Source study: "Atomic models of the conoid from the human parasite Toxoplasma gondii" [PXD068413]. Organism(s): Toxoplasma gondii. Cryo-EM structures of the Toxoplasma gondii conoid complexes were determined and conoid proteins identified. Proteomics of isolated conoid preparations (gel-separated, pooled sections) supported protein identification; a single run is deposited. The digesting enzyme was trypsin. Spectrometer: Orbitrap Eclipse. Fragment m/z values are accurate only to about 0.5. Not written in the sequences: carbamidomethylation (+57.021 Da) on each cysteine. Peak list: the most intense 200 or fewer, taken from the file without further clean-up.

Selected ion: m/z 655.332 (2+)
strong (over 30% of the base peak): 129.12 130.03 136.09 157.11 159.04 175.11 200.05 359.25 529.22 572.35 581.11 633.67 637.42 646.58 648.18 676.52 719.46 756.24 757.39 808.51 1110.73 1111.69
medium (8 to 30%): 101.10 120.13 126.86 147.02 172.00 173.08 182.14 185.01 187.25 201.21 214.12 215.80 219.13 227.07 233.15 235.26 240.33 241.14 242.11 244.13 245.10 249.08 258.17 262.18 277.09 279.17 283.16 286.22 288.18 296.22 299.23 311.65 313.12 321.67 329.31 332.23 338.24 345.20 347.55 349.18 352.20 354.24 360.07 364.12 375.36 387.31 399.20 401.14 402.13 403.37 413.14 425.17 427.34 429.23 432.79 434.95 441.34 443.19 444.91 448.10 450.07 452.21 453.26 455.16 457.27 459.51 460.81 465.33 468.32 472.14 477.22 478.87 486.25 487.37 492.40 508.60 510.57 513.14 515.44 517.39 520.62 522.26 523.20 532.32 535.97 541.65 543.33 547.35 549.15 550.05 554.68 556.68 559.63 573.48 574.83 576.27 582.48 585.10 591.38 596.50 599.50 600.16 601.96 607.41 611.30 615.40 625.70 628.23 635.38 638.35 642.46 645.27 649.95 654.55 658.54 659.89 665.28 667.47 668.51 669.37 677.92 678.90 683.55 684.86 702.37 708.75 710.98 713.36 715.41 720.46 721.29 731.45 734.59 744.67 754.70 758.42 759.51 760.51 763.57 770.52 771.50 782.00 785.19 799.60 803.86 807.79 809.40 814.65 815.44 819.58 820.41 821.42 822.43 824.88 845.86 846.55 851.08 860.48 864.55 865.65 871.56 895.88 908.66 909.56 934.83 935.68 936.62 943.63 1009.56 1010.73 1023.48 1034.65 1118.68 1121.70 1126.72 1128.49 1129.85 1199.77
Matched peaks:
101.10  a1
120.13  imm F
157.11  y1-H2O
175.11  y1
182.14  b2-H2O
200.05  b2
262.18  y2
283.16  b3-H2O
359.25  y3
486.25  b5-NH3
529.22  y5
646.58  prec-H2O^2
676.52  y6
1009.56  y9
1010.73  y9 13C
1110.73  y10
Assignment: QATTTMFGLPSR (50%); QATTTMFGIPSR (50%)